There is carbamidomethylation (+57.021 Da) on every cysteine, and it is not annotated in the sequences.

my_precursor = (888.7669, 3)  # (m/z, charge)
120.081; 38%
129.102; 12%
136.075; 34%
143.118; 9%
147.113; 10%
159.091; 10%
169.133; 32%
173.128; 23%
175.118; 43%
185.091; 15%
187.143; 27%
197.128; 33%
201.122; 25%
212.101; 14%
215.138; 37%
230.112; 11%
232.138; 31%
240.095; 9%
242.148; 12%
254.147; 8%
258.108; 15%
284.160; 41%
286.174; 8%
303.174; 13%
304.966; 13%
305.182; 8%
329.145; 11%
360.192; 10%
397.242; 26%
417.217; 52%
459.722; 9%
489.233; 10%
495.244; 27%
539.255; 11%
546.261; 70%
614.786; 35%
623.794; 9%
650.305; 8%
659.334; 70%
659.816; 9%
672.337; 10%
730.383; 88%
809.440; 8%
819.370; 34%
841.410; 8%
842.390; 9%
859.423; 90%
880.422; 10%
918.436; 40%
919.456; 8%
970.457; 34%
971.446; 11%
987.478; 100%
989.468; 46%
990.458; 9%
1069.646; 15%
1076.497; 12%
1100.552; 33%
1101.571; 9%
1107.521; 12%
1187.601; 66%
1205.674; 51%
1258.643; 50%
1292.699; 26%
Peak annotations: 175.118: y1 +R; 232.138: y2 +G; 303.174: y3 +A; 417.217: y4 +N; 546.261: y5 +E; 659.334: y6 +L; 730.383: y7 +A; 859.423: y8 +E; 987.478: y9 +Q; 1100.552: y10 +L; 1187.601: y11 +S; 1258.643: y12 +A; 185.091: b2 +PS; 284.160: b3 +V; 397.242: b4 +L; 672.337: b7 +GSM; 819.370: b8 +M(ox); 918.436: b9 +V; 989.468: b10 +A; 1076.497: b11 +S; 841.410: y8-H2O; 842.390: y8-NH3; 970.457: y9-NH3; 173.128: SL-CO internal; 201.122: SL internal; 212.101: SAA-H2O internal; 230.112: SAA internal; 240.095: QE-H2O internal; 242.148: LQ internal; 258.108: QE internal; 329.145: QEA internal
Best hit: PSVLGSMM(ox)VASTSAAASLQEALENAGR
Match probability: 65%
Other contenders: PSVLGSM(ox)MVASTSAAASLQEALENAGR 35%
Protein match: Nuclear pore complex protein Nup155 (Nup155, Q99P88) | Position in protein: 2-28

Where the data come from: The sample analysed here came from Mus musculus. The sample: material: male germ cells; fraction: fraction 5. The digesting enzyme was trypsin. Instrument: Q Exactive HF; fragmentation: HCD.